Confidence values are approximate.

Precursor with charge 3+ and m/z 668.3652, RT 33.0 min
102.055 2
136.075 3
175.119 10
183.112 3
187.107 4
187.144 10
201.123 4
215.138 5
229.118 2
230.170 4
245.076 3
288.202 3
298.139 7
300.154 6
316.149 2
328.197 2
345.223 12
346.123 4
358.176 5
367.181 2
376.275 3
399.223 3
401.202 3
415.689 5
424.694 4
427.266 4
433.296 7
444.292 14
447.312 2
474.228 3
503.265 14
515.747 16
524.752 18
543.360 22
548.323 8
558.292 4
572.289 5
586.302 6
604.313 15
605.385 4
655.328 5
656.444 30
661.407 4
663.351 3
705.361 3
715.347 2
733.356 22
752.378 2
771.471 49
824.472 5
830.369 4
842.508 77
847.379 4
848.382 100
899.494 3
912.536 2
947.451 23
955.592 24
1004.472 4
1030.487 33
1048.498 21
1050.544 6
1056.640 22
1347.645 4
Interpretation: [+229.1629]-SGETEDVTIADIVVGIR
Assignment confidence: 99%
Modified residues: a TMT 6/10/11-plex tag on the N-terminus; Calculated mass: 2002.0785 Da; Bonds covered: 14 of 16; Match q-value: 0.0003; Source protein: Enolase (CTHT_0067300, G0SGR6); Residues: 377-393
Annotated peaks: 102.055 is immonium E, 175.119 is y1+, 183.112 is int VT-H2O, 187.144 is int TI-CO, 201.123 is int VT, 215.138 is int TI, 229.118 is int DI, 230.170 is cleaved tag, 245.076 is int ED, 288.202 is y2+, 298.139 is int DVT-H2O, 300.154 is int IAD, 316.149 is int DVT, 328.197 is y3-NH3+, 345.223 is y3+, 346.123 is int TED, 399.223 is int ADIV, 401.202 is int TIAD, 427.266 is y4-NH3+, 444.292 is y4+, 503.265 is b3+, 543.360 is y5+, 586.302 is b4-H2O+, 604.313 is b4+, 656.444 is y6+, 705.361 is a5+, 715.347 is b5-H2O+, 733.356 is b5+, 771.471 is y7+, 830.369 is b6-H2O+, 842.508 is y8+, 848.382 is b6+, 947.451 is b7+, 955.592 is y9+, 1030.487 is b8-H2O+, 1048.498 is b8+, 1056.640 is y10+, 1347.645 is b11+

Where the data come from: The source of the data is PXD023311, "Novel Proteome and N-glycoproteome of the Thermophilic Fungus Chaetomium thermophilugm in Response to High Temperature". Sampled organism(s): Thermochaetoides thermophila. Recorded for this sample: strain: CGMCC 3.17990; material: mycelium; medium: CCM medium; time: 3 days growth; temperature: 30, 50 and 55 °C mixed in one TMT set; fraction: 8. Proteins were proteolysed with trypsin. Acquisition: HCD on Q Exactive Plus.